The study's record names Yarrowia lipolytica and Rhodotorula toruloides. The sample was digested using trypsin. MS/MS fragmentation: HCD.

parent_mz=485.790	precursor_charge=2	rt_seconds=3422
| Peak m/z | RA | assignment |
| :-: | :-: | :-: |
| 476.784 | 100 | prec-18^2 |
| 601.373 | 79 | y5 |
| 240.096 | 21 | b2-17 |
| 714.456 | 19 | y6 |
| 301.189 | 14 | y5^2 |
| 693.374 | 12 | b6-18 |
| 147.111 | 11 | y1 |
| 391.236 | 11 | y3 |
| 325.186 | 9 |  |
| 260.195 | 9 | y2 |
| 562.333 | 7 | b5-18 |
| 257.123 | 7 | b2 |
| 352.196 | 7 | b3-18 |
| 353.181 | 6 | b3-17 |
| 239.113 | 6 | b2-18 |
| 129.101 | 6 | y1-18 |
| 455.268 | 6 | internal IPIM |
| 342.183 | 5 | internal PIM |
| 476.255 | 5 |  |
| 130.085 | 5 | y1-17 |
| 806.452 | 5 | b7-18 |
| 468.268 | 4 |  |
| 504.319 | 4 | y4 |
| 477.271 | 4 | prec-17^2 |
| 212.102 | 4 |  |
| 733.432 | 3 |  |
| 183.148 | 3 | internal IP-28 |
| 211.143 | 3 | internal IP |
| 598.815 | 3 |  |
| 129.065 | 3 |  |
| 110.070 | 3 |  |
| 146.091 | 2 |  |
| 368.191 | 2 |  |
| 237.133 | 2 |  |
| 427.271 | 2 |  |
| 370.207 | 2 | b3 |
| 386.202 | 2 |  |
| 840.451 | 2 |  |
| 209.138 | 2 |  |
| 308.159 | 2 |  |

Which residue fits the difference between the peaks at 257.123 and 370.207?
The residue matching the gap of 113.084 is leucine or isoleucine (L/I), residue mass 113.084.

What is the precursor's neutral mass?
Mass (neutral) 969.565 Da, computed as (m/z − 1.00728) × 2.

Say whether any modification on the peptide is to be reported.
No modification to report.

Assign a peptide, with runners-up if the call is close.
QQIPIMLK - 99%

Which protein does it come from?
RHTO0S19e00804g1_1 (RHTO0S_19e00804g, A0A061BKY9, Rhodotorula toruloides), residues 581 to 588; it is shared, with other genes numbering 2.

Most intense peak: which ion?
Assignment for m/z 476.784: prec-18^2, i.e. the whole peptide after loss of water.

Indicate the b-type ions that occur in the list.
b2 and b3.